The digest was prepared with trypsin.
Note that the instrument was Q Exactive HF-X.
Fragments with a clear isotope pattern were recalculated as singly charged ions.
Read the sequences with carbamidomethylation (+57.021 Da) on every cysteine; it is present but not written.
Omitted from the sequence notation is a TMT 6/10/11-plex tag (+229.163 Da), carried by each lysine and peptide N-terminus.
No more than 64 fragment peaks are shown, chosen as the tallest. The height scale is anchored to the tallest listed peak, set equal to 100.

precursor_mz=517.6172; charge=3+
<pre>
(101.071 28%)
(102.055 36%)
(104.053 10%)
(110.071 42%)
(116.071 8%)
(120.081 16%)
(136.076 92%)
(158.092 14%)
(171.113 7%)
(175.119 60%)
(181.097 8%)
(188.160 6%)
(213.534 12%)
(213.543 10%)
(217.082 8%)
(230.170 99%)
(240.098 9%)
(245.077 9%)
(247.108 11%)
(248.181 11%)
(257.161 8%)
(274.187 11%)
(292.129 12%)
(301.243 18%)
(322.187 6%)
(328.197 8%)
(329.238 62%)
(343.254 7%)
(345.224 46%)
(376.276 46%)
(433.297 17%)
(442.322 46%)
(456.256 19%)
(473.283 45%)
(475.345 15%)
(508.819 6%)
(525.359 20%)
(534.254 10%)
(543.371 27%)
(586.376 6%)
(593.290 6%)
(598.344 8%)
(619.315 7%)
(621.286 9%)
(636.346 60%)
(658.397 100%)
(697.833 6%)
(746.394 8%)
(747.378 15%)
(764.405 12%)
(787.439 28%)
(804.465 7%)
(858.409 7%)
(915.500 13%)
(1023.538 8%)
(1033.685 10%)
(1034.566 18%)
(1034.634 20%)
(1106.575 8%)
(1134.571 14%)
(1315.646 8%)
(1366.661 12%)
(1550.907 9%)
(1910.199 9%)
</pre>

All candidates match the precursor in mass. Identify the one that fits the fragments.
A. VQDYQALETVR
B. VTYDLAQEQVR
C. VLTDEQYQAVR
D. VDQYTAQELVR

Answer: C (VLTDEQYQAVR). Series b and y, matched ions: 3 for A, 3 for B, 12 for C and 3 for D.

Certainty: 99%
Fragment matches: [(101.07, "immonium Q"), (102.06, "immonium E"), (136.08, "immonium Y"), (158.09, "y1-NH3+"), (171.11, "internal AV"), (175.12, "y1+"), (217.08, "internal TD"), (230.17, "tag ion"), (245.08, "internal DE"), (257.16, "y2-NH3+"), (274.19, "y2+"), (292.13, "internal QY"), (301.24, "a1+"), (328.20, "y3-NH3+"), (329.24, "b1+"), (345.22, "y3+"), (442.32, "b2+"), (456.26, "y4-NH3+"), (473.28, "y4+"), (525.36, "b3-H2O+"), (543.37, "b3+"), (619.32, "y5-NH3+"), (636.35, "y5+"), (658.40, "b4+"), (747.38, "y6-NH3+"), (764.41, "y6+"), (787.44, "b5+"), (915.50, "b6+")]